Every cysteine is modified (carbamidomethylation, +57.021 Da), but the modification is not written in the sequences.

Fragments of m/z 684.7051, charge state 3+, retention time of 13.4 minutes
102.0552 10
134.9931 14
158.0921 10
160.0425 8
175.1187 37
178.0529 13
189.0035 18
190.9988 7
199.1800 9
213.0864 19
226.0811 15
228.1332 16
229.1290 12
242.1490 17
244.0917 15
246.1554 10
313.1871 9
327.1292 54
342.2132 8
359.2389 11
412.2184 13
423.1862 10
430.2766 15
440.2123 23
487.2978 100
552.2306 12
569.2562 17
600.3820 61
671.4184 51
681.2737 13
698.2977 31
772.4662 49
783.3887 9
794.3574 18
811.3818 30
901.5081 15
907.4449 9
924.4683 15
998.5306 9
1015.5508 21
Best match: PDNLEELLLNETALGALAR (high, 99%)
Modifications: none; Formula: C89H150N24O31; Calculated mass: 2051.0899 Da; Intensity explained: 92%; Bonds covered: 17 of 18; Source protein: Kinesin-associated protein 3 (Kifap3, P70188); Protein positions: 163-181; Species: Mus musculus; Peptide ends: one end was not made by the enzyme; Order not shown by the fragments: P1-D2
Peak annotations:
imm. E: 102.06
y1-NH3: 158.09
y1: 175.12
b2: 213.09
int NE-H2O: 226.08
int NL: 228.13
y2-NH3: 229.13
int ALG: 242.15
int NE: 244.09
y2: 246.16
int ALGA: 313.19
b3: 327.13
y3-NH3: 342.21
y3: 359.24
a4: 412.22
b4-NH3: 423.19
y4: 430.28
b4: 440.21
y5: 487.30
b5-NH3: 552.23
b5: 569.26
y6: 600.38
y7: 671.42
b6-NH3: 681.27
b6: 698.30
y8: 772.47
a7: 783.39
b7-NH3: 794.36
b7: 811.38
y9: 901.51
b8-NH3: 907.44
b8: 924.47
y10-NH3: 998.53
y10: 1015.55

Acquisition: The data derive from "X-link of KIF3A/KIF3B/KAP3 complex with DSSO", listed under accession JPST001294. The biological source of the sample is Mus musculus. Cross-linking mass spectrometry of the mouse kinesin-2 complex KIF3A/KIF3B/KAP3 using the cleavable cross-linker DSSO to map cross-link sites and inform the complex architecture. A single run is available. Sample details: material: purified KIF3A/KIF3B/KAP3 protein complex; treatment: cross-linked with DSSO. The protease used was trypsin. For these measurements the instrument was Q Exactive and fragmentation was done by HCD.